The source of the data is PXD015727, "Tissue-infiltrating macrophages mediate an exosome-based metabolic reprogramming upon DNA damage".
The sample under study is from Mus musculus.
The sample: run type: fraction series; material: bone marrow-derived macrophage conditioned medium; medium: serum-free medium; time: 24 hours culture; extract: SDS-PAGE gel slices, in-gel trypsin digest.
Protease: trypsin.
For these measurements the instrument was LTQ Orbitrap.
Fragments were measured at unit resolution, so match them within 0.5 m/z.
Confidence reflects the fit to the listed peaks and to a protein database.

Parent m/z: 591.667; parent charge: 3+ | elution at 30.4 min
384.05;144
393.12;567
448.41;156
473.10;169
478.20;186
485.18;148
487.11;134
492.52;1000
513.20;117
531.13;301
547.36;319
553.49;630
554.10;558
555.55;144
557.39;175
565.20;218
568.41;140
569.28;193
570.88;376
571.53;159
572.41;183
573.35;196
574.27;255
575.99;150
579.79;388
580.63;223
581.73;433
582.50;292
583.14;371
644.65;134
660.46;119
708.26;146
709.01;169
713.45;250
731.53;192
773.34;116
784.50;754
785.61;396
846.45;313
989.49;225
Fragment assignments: 784.50 (y7), 531.13 (y9^2+), 644.65 (y12^2+), 553.49 (y15^3+), 557.39 (b5), 713.45 (b7), 989.49 (b9), 568.41 (y5-18), 785.61 (y7 iso1)
Call: DNKQAGVFEPTIVKVK
Reliability: fairly high
Modifications: none | Bond coverage: 5 of 15 | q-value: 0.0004 | Species: Mus musculus | Precursor neutral mass: 1771.979 Da | Residues the ladder does not order: N2-Q4, G6-V7, F8-E9, P10-K16